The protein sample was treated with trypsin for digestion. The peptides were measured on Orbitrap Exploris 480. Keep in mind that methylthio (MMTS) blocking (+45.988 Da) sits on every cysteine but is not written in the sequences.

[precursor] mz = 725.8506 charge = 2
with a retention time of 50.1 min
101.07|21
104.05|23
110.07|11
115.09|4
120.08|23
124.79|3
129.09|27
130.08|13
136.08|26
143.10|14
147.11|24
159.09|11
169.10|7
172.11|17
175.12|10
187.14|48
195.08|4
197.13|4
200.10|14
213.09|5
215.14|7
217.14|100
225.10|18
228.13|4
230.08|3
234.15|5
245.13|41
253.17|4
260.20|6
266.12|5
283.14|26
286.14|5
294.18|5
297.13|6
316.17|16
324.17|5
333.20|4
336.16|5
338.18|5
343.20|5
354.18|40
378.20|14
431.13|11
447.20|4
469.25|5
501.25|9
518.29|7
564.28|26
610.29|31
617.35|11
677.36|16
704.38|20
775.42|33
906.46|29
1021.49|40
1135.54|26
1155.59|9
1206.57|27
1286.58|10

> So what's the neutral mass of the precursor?
The value is 1449.687 Da, the product of (m/z − 1.00728) and 2.

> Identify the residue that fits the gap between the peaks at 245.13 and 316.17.
Taking the difference yields 71.04, in agreement with alanine (A), residue mass 71.04.

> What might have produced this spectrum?
MLANN(+0.98)MASVEELK [0.98]

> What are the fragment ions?
Imm-M at 104.05; y1 at 147.11; a2 at 217.14; int. NN(+0.98) at 230.08; b2 at 245.13; y2 at 260.20; b3 at 316.17; y4-NH3 at 501.25; y4 at 518.29; y5 at 617.35; y6 at 704.38; y7 at 775.42; y8 at 906.46; y9 at 1021.49; y10 at 1135.54; y11 at 1206.57; b12-H2O at 1286.58

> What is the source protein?
Pyruvate dehydrogenase E1 component subunit alpha (PDHA1, A0AAD8DF95, Acipenser oxyrinchus), residues 333 to 345.